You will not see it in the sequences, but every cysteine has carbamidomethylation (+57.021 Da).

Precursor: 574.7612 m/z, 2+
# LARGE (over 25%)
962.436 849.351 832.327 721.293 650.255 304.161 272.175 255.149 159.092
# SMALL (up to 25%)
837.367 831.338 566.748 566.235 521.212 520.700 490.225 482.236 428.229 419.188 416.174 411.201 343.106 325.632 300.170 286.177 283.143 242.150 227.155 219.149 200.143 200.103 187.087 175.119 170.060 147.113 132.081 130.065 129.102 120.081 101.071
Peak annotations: imm. Q at 101.071 | imm. W at 159.092 | y1 at 175.119 | internal QA at 200.103 | internal LQ at 242.150 | a2 at 272.175 | b2 at 300.170 | y2 at 304.161 | y5²⁺ at 325.632 | b3-NH3 at 411.201 | y7-H2O²⁺ at 416.174 | y3 at 419.188 | b3 at 428.229 | b4-NH3 at 482.236 | y4 at 490.225 | y5 at 650.255 | y6 at 721.293 | y7-H2O at 831.338 | y7-NH3 at 832.327 | y7 at 849.351 | y8 at 962.436
Possible identities: {"WLQACADER": "secure, 99%"}
Mods: only the fixed ones | Chemical formula: C48H73N15O16S | Mass error: -0.2 ppm | Bonds covered: 8 of 8

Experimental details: Recorded for this sample: run type: standard. The method of fragmentation was HCD. Sample: chemically synthesised peptides.